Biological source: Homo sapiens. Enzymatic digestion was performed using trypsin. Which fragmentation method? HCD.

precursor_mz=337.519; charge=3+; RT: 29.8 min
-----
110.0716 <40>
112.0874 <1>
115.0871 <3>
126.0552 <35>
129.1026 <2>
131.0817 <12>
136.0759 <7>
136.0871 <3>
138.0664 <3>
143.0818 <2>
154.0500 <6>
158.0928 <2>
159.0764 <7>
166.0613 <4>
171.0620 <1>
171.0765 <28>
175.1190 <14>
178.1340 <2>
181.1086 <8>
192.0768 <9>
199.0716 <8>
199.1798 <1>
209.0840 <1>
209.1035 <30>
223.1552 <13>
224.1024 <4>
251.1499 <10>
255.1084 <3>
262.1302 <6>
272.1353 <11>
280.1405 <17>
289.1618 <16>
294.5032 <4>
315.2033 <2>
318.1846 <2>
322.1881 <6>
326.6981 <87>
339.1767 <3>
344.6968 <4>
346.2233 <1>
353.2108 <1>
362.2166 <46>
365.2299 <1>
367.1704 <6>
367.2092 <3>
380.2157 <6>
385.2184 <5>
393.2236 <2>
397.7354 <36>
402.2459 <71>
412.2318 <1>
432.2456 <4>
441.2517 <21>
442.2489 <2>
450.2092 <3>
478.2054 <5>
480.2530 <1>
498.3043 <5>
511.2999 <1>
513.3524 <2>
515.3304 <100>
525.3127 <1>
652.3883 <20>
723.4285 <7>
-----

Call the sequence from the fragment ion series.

The precursor sits at m/z 337.519 with charge 3+, so the neutral mass is 1009.535 Da.

y ions, from the C-terminus, starting at water plus a proton (19.018):
y1 175.1190: +156.1012 = R
y2 289.1618: +114.0428 = N
y3 402.2459: +113.0841 = L/I
y4 515.3304: +113.0845 = L/I
y5 652.3883: +137.0579 = H
y6 723.4285: +71.0402 = A
Remaining mass between the last y ion and MH+: 287.11 = maybe T + W; order not shown

Putting the steps together: (287.11 Da)AHLLNR. This is not a full sequence. L = Leu or Ile.

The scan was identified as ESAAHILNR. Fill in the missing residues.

- ESA: calculated 287.112, observed 287.11
Whole peptide: calculated 1009.530 Da, measured 1009.535.

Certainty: 99%
Annotated peaks:
ion	m/z
H immonium	110.0716
R-NH3 immonium	112.0874
internal AA-CO	115.0871
internal SA-CO	131.0817
internal AA	143.0818
y1-NH3+	158.0928
internal SA	159.0764
y1+	175.1190
internal AH-CO	181.1086
b2-H2O+	199.0716
internal AH	209.1035
internal HI-CO	223.1552
internal HI	251.1499
y2-NH3+	272.1353
internal AAH	280.1405
y2+	289.1618
y8+++	294.5032
y5-NH3++	318.1846
internal AHI	322.1881
y5++	326.6981
y6++	362.2166
internal SAAH	367.1704
y3-NH3+	385.2184
internal AAHI	393.2236
y7++	397.7354
y3+	402.2459
y8-H2O++	432.2456
y8++	441.2517
b5-H2O+	478.2054
y4-NH3+	498.3043
y4+	515.3304
y5+	652.3883
y6+	723.4285